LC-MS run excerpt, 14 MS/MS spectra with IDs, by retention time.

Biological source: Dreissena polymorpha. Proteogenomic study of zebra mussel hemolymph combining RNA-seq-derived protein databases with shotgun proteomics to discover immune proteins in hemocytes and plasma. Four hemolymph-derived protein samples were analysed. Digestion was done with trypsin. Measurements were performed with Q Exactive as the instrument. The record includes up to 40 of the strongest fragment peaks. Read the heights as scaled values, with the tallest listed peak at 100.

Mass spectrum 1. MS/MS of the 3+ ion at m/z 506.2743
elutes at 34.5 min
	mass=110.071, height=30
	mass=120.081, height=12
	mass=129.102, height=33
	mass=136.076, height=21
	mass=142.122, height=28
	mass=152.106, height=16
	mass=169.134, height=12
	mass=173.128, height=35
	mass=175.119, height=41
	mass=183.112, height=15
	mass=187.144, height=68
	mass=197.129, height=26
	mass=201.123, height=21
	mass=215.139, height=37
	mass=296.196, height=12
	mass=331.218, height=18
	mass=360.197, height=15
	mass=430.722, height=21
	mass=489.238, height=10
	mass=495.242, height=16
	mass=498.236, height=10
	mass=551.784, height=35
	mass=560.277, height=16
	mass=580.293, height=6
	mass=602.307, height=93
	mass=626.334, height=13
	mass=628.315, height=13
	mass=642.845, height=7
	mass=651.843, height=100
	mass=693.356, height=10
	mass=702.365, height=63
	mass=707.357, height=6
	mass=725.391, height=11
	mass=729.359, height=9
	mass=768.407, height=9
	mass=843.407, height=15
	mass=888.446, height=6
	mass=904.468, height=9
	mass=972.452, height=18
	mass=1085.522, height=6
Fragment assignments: y_1 +R = 175.119; y_2 +R = 331.218; y_7++ = 430.722; y_8++ +E = 495.242; y_9++ +L = 551.784; y_10++ +T = 602.307; y_11++ +V = 651.843; y_12++ +T = 702.365; b_2 +LT = 215.139; y_5-NH3 = 628.315; y_6-NH3 = 729.359; y_7-NH3 = 843.407; y_8-NH3 = 972.452; y_12-H2O++ = 693.356; b_2-H2O = 197.129; b_3-H2O = 296.196; a_2 = 187.144; int TV-CO = 173.128; int TV-H2O = 183.112; int TV = 201.123
Proposed sequence: LTVTLENTGQERR
Confidence: firm, 99%
Precursor neutral mass: 1515.801 Da
Order not fixed by the main ion series: N7-E11

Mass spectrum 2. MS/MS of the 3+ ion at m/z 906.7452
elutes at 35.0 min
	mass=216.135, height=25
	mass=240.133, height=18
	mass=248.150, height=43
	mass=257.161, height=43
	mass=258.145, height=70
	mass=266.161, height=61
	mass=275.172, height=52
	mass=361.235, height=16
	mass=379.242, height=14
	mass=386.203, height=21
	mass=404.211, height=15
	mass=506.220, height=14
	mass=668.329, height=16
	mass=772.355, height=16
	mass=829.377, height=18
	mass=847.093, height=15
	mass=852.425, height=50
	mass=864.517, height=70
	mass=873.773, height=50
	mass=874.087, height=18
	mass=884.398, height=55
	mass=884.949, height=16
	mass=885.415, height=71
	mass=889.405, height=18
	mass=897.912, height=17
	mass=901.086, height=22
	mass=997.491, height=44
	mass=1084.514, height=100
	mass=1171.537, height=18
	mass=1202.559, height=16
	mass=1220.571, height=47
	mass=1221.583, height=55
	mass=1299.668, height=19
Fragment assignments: y_2 +QK = 275.172; y_3 +E = 404.211; y_5 +TY = 668.329; y_7 +SE = 884.398; y_8 +L = 997.491; y_9 +S = 1084.514; y_11 +SK = 1299.668; y_13++ +DE = 772.355; b_2 +HK = 266.161; b_3 +L = 379.242; y_2-H2O = 257.161; y_2-NH3 = 258.145; y_3-H2O = 386.203; b_2-H2O = 248.150; b_3-H2O = 361.235; prec-CH4SO+++ = 885.415; prec-NH3+++ = 901.086; int SK = 216.135
Proposed sequence: HKLENM[+15.9949]GFSDDESKSLSETYEQK
Confidence: good, 90%
Precursor neutral mass: 2717.214 Da
Order not fixed by the main ion series: H1-K2, E4-D10, D11-E12, S13-K14, S17-E18, T19-Y20, Q22-K23

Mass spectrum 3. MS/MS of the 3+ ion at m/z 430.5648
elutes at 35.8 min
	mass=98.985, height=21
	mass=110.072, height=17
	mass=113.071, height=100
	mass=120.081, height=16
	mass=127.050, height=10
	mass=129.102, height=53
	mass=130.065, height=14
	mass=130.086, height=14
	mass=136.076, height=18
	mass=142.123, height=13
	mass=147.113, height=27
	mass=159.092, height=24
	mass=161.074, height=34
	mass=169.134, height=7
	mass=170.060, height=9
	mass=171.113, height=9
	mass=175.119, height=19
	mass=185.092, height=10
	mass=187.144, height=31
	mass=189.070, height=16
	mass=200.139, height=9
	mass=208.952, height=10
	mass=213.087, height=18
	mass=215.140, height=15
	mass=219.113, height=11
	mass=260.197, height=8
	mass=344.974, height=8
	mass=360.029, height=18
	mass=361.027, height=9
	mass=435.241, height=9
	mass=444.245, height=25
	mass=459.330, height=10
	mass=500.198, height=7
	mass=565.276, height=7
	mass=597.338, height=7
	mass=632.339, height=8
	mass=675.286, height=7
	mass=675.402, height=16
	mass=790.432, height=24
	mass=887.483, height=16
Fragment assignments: y_1 +K = 147.113; y_2 +L = 260.197; y_4 +AK = 459.330; y_6 +TD = 675.402; y_7 +D = 790.432; y_8 +P = 887.483; y_8++ = 444.245; b_2 +GM = 189.070; y_1-H2O = 129.102; y_1-NH3 = 130.086; y_8-H2O++ = 435.241; a_2 = 161.074; int PDTDA = 500.198
Proposed sequence: GMITPDTDAKLK
Confidence: firm, 99%
Precursor neutral mass: 1288.673 Da
Order not fixed by the main ion series: G1-M2, I3-T4, T7-D8, A9-K10

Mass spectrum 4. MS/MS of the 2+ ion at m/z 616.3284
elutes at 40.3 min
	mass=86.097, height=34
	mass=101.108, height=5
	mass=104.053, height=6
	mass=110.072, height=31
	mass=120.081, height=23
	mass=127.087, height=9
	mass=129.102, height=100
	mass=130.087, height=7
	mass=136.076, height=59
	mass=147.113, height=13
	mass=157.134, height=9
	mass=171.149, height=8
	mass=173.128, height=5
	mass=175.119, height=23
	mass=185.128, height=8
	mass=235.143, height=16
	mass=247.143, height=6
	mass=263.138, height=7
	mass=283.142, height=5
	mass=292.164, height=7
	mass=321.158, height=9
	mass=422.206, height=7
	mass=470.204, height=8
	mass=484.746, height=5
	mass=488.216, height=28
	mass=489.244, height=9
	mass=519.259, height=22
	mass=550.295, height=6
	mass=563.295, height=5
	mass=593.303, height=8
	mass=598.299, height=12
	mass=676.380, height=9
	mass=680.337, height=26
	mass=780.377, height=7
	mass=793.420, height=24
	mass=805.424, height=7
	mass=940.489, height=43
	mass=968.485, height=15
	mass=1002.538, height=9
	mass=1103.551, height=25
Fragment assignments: y_1 +R = 175.119; y_5 = 593.303; y_6 +S = 680.337; y_7 +L = 793.420; y_8 +F = 940.489; y_9 +Y = 1103.551; b_2 +KY = 292.164; y_2-NH3 = 321.158; y_4-NH3 = 489.244; b_3-NH3 = 422.206; b_7-H2O = 805.424; a_1 = 101.108; imm L/I = 86.097; imm F = 120.081; imm Y = 136.076
Proposed sequence: KYFLSSPAYR
Confidence: firm, 99%
Precursor neutral mass: 1230.642 Da
Order not fixed by the main ion series: S6-Y9

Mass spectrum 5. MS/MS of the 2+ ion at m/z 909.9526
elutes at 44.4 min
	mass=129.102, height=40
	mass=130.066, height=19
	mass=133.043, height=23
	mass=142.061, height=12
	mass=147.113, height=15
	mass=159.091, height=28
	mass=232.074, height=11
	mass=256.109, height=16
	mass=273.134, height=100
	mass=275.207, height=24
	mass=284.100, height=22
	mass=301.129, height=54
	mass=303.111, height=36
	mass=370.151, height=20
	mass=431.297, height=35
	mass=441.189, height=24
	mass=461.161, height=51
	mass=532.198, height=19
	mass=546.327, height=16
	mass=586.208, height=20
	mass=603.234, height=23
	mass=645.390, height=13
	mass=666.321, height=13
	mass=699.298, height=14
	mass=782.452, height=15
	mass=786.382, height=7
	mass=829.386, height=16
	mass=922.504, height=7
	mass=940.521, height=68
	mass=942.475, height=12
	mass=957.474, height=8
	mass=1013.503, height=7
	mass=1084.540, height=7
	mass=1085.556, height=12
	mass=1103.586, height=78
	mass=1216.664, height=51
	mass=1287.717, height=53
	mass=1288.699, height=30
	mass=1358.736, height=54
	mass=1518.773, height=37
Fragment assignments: y_1 +K = 147.113; y_2 +K = 275.207; y_4 +GV = 431.297; y_5 +D = 546.327; y_6 +V = 645.390; y_7 +H = 782.452; y_9 +GT = 940.521; y_10 +Y = 1103.586; y_11 +L = 1216.664; y_12 +A = 1287.717; y_13 +A = 1358.736; y_14 +C[+57.0215] = 1518.773; b_2 +NW = 301.129; b_3 +C[+57.0215] = 461.161; b_4 +A = 532.198; b_5 +A = 603.234; y_1-H2O = 129.102; y_9-H2O = 922.504; b_2-NH3 = 284.100; b_5-NH3 = 586.208; b_6-NH3 = 699.298; a_2 = 273.134; int C[+57.0215]A = 232.074; int C[+57.0215]AA = 303.111; imm C(cam) = 133.043; imm W = 159.091
Proposed sequence: NWC[+57.0215]AALYGTHVDGVKK
Confidence: firm, 99%
Precursor neutral mass: 1817.891 Da
Order not fixed by the main ion series: N1-W2, G8-T9, G13-V14

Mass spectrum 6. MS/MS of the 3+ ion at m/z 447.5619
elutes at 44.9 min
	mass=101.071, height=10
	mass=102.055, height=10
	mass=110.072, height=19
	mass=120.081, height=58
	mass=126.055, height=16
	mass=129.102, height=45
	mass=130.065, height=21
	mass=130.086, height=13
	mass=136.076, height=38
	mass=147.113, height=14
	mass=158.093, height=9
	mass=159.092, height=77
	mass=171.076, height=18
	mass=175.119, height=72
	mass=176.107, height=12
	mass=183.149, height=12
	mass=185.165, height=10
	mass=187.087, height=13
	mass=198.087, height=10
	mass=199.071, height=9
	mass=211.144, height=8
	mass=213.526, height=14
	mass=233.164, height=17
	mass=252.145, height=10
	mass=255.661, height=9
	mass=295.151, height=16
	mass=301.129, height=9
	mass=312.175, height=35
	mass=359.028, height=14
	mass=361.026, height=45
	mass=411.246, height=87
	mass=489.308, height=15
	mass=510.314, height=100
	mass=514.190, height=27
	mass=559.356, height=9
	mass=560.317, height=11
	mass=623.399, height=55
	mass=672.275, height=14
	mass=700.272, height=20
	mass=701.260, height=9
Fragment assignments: y_1 +R = 175.119; y_2 +H = 312.175; y_3 +V = 411.246; y_4 +V = 510.314; y_4++ = 255.661; y_5 +L = 623.399; y_1-NH3 = 158.093; y_2-NH3 = 295.151; b_2-H2O = 198.087; b_2-NH3 = 199.071; b_6-H2O = 514.190; b_7-H2O = 700.272; a_1 = 101.071; int GGW = 301.129; imm H = 110.072; imm W = 159.092
Proposed sequence: QSSDGGWLVVHR
Confidence: good, 90%
Precursor neutral mass: 1339.664 Da
Order not fixed by the main ion series: Q1-W7

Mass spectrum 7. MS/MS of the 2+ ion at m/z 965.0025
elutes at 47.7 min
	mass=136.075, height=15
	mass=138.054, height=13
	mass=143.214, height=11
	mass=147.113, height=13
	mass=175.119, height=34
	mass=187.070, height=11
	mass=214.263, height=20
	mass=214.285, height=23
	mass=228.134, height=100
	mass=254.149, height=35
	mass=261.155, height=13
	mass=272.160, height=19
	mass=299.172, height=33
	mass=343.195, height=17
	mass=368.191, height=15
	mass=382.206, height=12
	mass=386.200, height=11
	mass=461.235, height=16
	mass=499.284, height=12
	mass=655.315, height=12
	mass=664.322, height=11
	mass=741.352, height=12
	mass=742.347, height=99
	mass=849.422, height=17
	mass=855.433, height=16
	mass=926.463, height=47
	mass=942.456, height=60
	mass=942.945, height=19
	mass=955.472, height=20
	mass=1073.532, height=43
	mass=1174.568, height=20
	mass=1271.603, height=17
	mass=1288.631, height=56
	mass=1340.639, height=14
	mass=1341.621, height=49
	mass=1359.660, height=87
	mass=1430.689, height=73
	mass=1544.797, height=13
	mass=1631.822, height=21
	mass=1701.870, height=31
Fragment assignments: y_1 +K = 147.113; y_2 +N = 261.155; y_4 +AE = 461.235; y_6 +GH = 655.315; y_7 +S = 742.347; y_8 +I = 855.433; y_9 +A = 926.463; y_10 +F = 1073.532; y_11 +T = 1174.568; y_12 +N = 1288.631; y_13 +A = 1359.660; y_14 +A = 1430.689; y_17 +ASL = 1701.870; b_2 +VQ = 228.134; b_3 +A = 299.172; b_4 +S = 386.200; b_5 +L = 499.284; y_12-NH3 = 1271.603; b_4-H2O = 368.191; int ASL-H2O = 254.149; int ASL = 272.160; int ASLA = 343.195
Proposed sequence: VQASLAANTFAISGHAENK
Confidence: good, 90%
Precursor neutral mass: 1927.990 Da
Order not fixed by the main ion series: V1-Q2, G14-H15, A16-E17

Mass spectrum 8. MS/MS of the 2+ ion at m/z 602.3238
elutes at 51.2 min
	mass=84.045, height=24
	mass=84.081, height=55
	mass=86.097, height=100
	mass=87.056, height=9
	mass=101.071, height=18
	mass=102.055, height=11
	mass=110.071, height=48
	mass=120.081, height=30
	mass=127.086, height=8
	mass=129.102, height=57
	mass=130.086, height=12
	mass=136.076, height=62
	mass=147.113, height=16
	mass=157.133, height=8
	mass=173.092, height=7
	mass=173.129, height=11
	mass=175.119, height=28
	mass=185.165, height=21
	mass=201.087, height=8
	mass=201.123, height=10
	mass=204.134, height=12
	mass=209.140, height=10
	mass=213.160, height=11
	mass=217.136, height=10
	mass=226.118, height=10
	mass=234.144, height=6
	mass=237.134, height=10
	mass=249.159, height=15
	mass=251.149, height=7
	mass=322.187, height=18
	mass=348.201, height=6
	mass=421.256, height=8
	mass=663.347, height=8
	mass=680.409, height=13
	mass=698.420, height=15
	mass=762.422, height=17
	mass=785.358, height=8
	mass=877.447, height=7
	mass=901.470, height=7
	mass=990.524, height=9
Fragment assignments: y_1 +R = 175.119; y_5 = 663.347; y_6 +V = 762.422; b_2 +EA = 201.087; y_6-CH4SO = 698.420; a_1 = 102.055; a_2 = 173.092; imm E-H2O = 84.045; imm L/I = 86.097
Proposed sequence: EAAGIVVEM[+15.9949]IR
Confidence: good, 90%
Precursor neutral mass: 1202.633 Da
Order not fixed by the main ion series: E1-A2, A3-I5, V7-I10

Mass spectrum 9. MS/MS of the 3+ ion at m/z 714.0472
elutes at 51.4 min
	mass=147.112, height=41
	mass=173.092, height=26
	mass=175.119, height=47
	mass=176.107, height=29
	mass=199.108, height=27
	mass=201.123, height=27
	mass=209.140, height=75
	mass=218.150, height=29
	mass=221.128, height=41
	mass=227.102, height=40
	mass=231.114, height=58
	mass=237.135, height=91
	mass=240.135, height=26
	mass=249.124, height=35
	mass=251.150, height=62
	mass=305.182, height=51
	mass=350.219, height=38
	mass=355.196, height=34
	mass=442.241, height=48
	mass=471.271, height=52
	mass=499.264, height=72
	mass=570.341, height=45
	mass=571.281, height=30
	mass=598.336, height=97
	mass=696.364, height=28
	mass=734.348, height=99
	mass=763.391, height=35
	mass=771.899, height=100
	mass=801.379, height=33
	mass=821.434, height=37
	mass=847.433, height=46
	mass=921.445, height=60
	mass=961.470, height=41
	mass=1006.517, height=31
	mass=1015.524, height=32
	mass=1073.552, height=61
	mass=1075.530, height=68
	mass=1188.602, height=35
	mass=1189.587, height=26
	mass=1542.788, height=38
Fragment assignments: y_1 +K = 147.112; y_2 +A = 218.150; y_3 +S = 305.182; y_4 +H = 442.241; y_5 +E = 571.281; y_6 +Y = 734.348; y_7 +I = 847.433; y_8 +N = 961.470; y_10 +LN = 1188.602; y_13 +PEK = 1542.788; y_13++ = 771.899; y_14++ +V = 821.434; b_2 +FT = 249.124; b_4 +LH = 499.264; b_5 +V = 598.336; y_2-NH3 = 201.123; y_13-NH3++ = 763.391; b_2-H2O = 231.114; a_2 = 221.128; a_4 = 471.271; a_5 = 570.341; int PE-CO = 199.108; int HV-CO = 209.140; int PE = 227.102; int HV = 237.135; int LH = 251.150; int LHV = 350.219; int PEK = 355.196; int PEKLNN = 696.364
Proposed sequence: FTLHVPEKLNNIYEHSAK
Confidence: firm, 99%
Precursor neutral mass: 2139.120 Da
Order not fixed by the main ion series: F1-T2, L3-H4, P6-K8, L9-N10

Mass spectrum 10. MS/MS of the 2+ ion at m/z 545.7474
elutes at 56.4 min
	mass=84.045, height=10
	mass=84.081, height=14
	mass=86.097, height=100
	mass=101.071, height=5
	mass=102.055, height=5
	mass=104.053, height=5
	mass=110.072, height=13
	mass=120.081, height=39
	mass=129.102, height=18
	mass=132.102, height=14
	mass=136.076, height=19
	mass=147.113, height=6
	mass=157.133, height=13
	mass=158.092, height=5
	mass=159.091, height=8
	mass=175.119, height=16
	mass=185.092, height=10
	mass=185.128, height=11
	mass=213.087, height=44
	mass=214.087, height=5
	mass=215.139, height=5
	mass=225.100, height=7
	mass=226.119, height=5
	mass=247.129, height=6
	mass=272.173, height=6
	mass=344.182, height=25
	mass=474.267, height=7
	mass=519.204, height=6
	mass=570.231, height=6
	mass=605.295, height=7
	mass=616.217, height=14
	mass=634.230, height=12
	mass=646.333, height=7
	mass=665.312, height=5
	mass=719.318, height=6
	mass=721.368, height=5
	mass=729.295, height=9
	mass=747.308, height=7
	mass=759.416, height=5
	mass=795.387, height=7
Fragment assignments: y_1 +L = 132.102; y_2 +D = 247.129; y_3 +P = 344.182; b_5 = 634.230; b_6 +I = 747.308; b_5-CH4SO = 570.231; b_5-H2O = 616.217; b_6-H2O = 729.295; a_6 = 719.318; int PD-CO = 185.092; int PD = 213.087; int HS = 225.100; imm L/I = 86.097; imm M = 104.053; imm H = 110.072; imm F = 120.081; int PD isotope = 214.087
Proposed sequence: FM[+15.9949]DHSIPDL
Confidence: firm, 99%
Precursor neutral mass: 1089.480 Da
Order not fixed by the main ion series: F1-S5

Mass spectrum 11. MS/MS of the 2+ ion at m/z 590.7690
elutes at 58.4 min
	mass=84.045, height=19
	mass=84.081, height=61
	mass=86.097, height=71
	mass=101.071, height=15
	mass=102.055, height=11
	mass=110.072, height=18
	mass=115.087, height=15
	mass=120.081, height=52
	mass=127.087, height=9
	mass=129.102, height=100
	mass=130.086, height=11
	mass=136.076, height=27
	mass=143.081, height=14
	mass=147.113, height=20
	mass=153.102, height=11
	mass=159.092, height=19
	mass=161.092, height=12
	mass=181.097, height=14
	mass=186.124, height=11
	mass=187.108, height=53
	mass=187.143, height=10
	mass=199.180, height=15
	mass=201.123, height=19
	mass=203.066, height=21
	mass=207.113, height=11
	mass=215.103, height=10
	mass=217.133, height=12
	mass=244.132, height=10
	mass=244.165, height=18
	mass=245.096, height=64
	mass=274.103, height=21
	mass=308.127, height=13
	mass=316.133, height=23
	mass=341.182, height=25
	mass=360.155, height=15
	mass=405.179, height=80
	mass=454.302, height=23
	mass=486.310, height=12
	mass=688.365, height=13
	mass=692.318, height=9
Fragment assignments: y_2 +AA = 161.092; y_3 +M[+15.9949] = 308.127; y_4 +P = 405.179; b_2 +SD = 203.066; b_3 +A = 274.103; y_2-H2O = 143.081; y_4-CH4SO = 341.182; int PM[+15.9949]A = 316.133; imm F = 120.081
Proposed sequence: SDAFNAAVPM[+15.9949]AA
Confidence: good, 90%
Precursor neutral mass: 1179.523 Da
Order not fixed by the main ion series: S1-D2, F4-V8

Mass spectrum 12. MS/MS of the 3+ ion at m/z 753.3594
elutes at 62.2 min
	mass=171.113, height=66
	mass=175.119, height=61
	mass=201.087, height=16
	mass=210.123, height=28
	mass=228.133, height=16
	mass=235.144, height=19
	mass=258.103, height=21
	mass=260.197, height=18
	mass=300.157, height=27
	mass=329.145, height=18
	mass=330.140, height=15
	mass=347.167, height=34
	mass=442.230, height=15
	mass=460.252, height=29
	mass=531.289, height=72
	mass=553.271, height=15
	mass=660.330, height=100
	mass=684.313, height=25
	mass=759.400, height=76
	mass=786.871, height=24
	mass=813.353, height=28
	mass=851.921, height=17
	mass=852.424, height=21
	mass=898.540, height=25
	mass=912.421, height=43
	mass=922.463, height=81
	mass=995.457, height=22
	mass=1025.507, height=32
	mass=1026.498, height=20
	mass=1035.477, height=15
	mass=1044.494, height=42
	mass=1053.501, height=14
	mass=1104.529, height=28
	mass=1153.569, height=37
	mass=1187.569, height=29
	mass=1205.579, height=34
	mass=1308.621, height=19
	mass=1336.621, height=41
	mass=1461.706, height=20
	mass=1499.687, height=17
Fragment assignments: y_1 +R = 175.119; y_3 +GD = 347.167; y_4 +L = 460.252; y_5 +A = 531.289; y_6 +E = 660.330; y_7 +V = 759.400; y_8 +Y = 922.463; y_9 +M = 1053.501; y_17++ = 1044.494; b_2 +AV = 171.113; b_9 = 1104.529; b_10 +T = 1205.579; b_11 +M = 1336.621; b_12 +Y = 1499.687; y_3-NH3 = 330.140; b_10-H2O = 1187.569; a_11 = 1308.621; int EA = 201.087; int VQ = 228.133
Proposed sequence: AVVQYREEETMYVEALGDR
Confidence: good, 90%
Precursor neutral mass: 2257.056 Da
Order not fixed by the main ion series: A1-V2, V3-E9, G17-D18
Probably mixed in: LGEAALLQGNHQIVEMSYQR (3+, m/z 753.05): b_3 = 300.157; b_5 = 442.230; y_4 = 553.271; y_5 = 684.313; y_6 = 813.353; y_7 = 912.421; y_8 = 1025.507; y_9 = 1153.569

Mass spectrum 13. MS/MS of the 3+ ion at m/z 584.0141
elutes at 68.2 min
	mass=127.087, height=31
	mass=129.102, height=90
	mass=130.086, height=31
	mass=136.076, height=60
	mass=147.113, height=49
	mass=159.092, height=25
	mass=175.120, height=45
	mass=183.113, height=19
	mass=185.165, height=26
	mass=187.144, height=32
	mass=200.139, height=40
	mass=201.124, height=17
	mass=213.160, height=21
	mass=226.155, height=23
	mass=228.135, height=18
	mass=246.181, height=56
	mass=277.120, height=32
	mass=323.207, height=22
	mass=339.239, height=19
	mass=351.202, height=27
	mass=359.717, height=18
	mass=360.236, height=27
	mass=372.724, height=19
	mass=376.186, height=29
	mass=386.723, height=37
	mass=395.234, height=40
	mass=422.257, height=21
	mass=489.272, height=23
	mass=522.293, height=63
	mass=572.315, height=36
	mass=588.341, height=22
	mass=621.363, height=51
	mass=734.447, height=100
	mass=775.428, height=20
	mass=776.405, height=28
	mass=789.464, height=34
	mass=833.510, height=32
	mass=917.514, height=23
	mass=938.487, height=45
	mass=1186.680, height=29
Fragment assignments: y_1 +K = 147.113; y_2 +V = 246.181; y_4 +FE = 522.293; y_5 +V = 621.363; y_6 +L = 734.447; y_7 +V = 833.510; y_11 = 1186.680; b_10 = 917.514; y_1-H2O = 129.102; y_1-NH3 = 130.086; int PPK = 323.207; int PKI = 339.239; int VFE = 376.186; int LVFE = 489.272
Proposed sequence: GAPPKIPANAVLVFEVK
Confidence: good, 90%
Precursor neutral mass: 1749.020 Da
Order not fixed by the main ion series: G1-I6, P7-A10, F14-E15

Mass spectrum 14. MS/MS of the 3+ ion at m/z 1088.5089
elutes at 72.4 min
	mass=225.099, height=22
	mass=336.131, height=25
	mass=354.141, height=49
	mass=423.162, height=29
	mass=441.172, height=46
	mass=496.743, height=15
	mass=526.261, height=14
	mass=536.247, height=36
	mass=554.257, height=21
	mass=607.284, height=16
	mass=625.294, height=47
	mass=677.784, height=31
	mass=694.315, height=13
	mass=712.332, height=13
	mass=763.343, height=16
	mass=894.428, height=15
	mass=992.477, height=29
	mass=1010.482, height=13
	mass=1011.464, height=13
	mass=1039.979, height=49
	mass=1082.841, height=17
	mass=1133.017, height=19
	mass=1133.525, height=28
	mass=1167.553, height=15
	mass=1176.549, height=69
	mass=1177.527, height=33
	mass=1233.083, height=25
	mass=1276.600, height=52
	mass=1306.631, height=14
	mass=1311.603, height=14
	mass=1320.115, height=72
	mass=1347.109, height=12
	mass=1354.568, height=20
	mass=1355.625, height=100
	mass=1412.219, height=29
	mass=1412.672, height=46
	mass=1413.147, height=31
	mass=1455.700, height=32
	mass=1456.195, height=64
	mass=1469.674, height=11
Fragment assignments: y_7 = 992.477; y_7++ = 496.743; y_10 +C[+57.0215]SD = 1354.568; y_10++ = 677.784; y_17++ = 1011.464; y_18++ +G = 1039.979; y_20++ +SV = 1133.017; y_21++ +S = 1176.549; y_22++ +L = 1233.083; y_23++ +S = 1276.600; y_24++ +S = 1320.115; y_25++ +A = 1355.625; y_27++ +SL = 1455.700; b_3 +SEH = 354.141; b_4 +S = 441.172; b_5 +L = 554.257; b_6 +A = 625.294; b_7 +S = 712.332; y_24-NH3++ = 1311.603; y_25-NH3++ = 1347.109; b_3-H2O = 336.131; b_4-H2O = 423.162; b_5-H2O = 536.247; b_6-H2O = 607.284; b_7-H2O = 694.315; b_9-H2O = 894.428; a_5 = 526.261; prec-NH3+++ = 1082.841; int HS = 225.099; y_20++ isotope = 1133.525; y_27++ isotope = 1456.195
Proposed sequence: SEHSLASSLSSVGPITVAADC[+57.0215]SDRGFMYYR
Confidence: good, 90%
Precursor neutral mass: 3262.505 Da
Order not fixed by the main ion series: S1-H3, S11-V12, P14-D20, C21-D23, R24-R30